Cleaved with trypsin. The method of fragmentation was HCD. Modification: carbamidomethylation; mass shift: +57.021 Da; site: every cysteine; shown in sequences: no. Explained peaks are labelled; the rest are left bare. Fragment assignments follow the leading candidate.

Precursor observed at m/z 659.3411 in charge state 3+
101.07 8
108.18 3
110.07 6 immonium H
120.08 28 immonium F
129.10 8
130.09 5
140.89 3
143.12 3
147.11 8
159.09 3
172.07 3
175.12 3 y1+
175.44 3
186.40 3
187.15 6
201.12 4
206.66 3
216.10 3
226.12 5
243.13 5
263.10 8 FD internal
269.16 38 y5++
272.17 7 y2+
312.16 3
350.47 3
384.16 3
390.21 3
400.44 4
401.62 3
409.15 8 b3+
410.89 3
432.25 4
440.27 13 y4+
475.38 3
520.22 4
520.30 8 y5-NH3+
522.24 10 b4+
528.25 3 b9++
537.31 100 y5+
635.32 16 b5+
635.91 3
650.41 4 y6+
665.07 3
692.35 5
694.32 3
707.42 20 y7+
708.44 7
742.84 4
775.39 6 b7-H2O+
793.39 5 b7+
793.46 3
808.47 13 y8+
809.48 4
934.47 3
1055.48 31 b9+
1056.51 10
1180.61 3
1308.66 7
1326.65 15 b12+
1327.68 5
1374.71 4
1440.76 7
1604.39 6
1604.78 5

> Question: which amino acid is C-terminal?
The residue is arginine (R).

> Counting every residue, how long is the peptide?
18 residues.

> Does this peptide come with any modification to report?
Yes, it carries acetylation on the N-terminus.

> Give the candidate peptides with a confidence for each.
[Acetyl]-DNHLLGTFDLTGIPPAPR - secure

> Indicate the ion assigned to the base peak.
m/z 537.31 = y5+; the last 5 residues (PPAPR), charge 1+.

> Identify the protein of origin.
Endoplasmic reticulum chaperone BiP (HSPA5, P11021), residues 475 to 492.